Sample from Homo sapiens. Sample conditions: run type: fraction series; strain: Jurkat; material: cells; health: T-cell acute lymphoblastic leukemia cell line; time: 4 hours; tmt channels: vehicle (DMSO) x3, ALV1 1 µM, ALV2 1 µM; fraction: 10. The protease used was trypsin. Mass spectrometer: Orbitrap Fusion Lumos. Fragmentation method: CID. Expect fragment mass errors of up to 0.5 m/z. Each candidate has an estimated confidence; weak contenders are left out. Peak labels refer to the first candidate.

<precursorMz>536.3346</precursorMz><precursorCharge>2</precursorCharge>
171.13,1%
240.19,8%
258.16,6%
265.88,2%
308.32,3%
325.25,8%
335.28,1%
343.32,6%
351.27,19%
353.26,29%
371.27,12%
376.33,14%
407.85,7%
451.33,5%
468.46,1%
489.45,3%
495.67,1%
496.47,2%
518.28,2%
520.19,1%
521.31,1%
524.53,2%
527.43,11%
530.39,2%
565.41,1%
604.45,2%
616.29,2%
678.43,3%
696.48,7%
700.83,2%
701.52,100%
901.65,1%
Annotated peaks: 376.33 -> y1 +K(tmt), 489.45 -> y2 +I, 604.45 -> y3 +D, 701.52 -> y4 +P, 351.27 -> y4(2+), 407.85 -> y5(2+) +L, 171.13 -> b2 +GL, 258.16 -> b3 +S, 371.27 -> b4 +L, 696.48 -> b7 +PDI, 240.19 -> b3-H2O, 353.26 -> b4-H2O, 565.41 -> b6-H2O, 678.43 -> b7-H2O, 343.32 -> a4, 527.43 -> prec-H2O(2+)
Peptide matches:
  GLSLPDIK(tmt) (0.99)
Modifications: a TMT 6/10/11-plex tag on K8
Molecular formula: C46[13C]4H87N10[15N]O14
Precursor error: +0.7 ppm
Share of listed intensity explained: 86%
Backbone bonds with an ion: 6 of 7
Organism: Homo sapiens
Precursor neutral mass: 1070.655 Da